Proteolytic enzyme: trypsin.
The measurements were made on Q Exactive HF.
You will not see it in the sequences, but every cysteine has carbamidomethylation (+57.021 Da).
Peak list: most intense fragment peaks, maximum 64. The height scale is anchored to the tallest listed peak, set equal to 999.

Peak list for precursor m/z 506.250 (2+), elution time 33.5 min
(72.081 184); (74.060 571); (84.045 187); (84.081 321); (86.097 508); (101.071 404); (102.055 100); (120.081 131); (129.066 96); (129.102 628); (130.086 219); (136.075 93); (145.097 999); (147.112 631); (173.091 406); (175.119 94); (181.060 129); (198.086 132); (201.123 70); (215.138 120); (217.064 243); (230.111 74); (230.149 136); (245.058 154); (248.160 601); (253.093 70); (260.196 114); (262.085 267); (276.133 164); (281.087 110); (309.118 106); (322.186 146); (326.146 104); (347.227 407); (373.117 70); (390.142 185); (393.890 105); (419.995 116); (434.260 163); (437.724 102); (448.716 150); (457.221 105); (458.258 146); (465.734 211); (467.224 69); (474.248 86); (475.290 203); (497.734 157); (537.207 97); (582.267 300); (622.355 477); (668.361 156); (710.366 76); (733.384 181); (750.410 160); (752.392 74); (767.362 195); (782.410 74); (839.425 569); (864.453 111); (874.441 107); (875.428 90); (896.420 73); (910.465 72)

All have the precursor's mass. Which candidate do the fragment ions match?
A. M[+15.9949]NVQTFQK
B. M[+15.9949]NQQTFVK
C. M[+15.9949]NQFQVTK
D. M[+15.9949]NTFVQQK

Choice C, M[+15.9949]NQFQVTK. For the b and y ions, the match counts are 4 for A, 6 for B, 10 for C and 4 for D.

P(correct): 99%
Annotation: 72.08 V immonium | 74.06 T immonium | 84.05 Q-NH3 immonium | 84.08 K-NH3 immonium | 101.07 Q immonium | 120.08 F immonium | 129.10 y1-H2O | 130.09 y1-NH3 | 147.11 y1 | 198.09 b2-CH4SO | 230.15 y2-H2O | 245.06 b2-NH3 | 248.16 y2 | 262.09 b2 | 326.15 b3-CH4SO | 347.23 y3 | 373.12 b3-NH3 | 390.14 b3 | 458.26 y4-NH3 | 474.25 precursor-CH4SO^2 | 475.29 y4 | 497.73 precursor-NH3^2 | 537.21 b4 | 622.36 y5 | 733.38 y6-NH3 | 750.41 y6 | 864.45 y7